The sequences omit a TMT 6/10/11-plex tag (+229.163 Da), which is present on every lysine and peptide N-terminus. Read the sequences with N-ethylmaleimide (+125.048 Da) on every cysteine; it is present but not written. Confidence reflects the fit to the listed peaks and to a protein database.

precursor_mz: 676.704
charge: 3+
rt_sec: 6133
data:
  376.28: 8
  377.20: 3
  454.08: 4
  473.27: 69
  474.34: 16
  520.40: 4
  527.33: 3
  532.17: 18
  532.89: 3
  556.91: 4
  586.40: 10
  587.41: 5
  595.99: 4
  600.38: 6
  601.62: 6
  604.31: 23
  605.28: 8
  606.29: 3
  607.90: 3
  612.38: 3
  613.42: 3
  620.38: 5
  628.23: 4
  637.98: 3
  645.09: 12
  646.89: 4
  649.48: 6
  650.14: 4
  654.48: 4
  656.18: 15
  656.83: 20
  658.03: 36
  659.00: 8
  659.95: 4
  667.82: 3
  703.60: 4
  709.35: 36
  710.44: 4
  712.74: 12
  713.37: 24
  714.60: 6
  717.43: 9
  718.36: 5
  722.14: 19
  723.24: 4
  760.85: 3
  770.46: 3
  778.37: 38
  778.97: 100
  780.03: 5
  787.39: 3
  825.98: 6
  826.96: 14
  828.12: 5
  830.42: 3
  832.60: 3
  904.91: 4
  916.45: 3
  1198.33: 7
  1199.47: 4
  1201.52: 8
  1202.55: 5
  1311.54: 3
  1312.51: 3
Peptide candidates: {"ELWEECGLQLPK": "99%"}
Modifications: only the fixed ones
Chemical formula: C87[13C]8H148N18[15N]2O26S
Calculated mass: 2027.0803 Da
Bond coverage: 8 of 11
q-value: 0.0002
Protein match: m7GpppN-mRNA hydrolase NUDT17 (Nudt17, Q9CWD3)
Residues: 142-153
Fragment annotation: 376.28 (y1); 473.27 (y2); 474.34 (y2 isotope); 556.91 (y7++); 586.40 (y3); 587.41 (y3 isotope); 658.03 (b8++); 712.74 (b9-H2O++); 722.14 (b9++); 778.37 (b10++); 778.97 (y10++); 787.39 (b4); 916.45 (b5); 1201.52 (b7); 1202.55 (b7 isotope)

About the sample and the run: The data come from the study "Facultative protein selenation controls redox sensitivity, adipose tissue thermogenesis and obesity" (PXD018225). The sample was taken from Mus musculus. The protease used was trypsin. MS2 spectra: CID, acquired on LTQ Orbitrap Velos. Low-resolution MS/MS; allow 0.5 m/z on fragment masses.